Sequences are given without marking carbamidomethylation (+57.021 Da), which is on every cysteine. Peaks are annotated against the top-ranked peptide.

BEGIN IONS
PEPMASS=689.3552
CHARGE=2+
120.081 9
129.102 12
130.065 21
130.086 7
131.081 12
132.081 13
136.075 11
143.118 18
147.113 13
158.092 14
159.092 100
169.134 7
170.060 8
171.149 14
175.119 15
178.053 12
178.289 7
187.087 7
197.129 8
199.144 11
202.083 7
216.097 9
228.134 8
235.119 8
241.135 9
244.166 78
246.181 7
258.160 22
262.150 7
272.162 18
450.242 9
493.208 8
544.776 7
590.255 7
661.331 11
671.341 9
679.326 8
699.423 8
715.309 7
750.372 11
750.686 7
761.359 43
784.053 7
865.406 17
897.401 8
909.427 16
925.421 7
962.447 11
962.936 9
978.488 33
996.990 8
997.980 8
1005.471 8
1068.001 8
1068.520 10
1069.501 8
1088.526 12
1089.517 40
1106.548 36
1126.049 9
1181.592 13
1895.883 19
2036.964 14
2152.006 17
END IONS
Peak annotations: -
Shortlist: unassigned

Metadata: Species: Mus musculus. Mouse spermatogonial stem cells were differentiated in vitro for 48 h by co-culture with testicular somatic cells, and lysates were used for pull-down with biotinylated histone H3 peptides. Unmodified H3, H3K9me2 and H3S10ph peptide baits (three replicates each) were compared to identify modification-specific binding proteins. Sample details: strain: EGFP-SSC cell line; material: spermatogonial stem cell lysate; treatment: H3S10ph peptide bait; time: 48 h differentiation co-culture; extract: biotin-streptavidin peptide pull-down, on-bead digest. Digestion protease: trypsin. The peptides were measured on Orbitrap Fusion Lumos. Charge deconvolution was applied to those fragments whose charge was readable.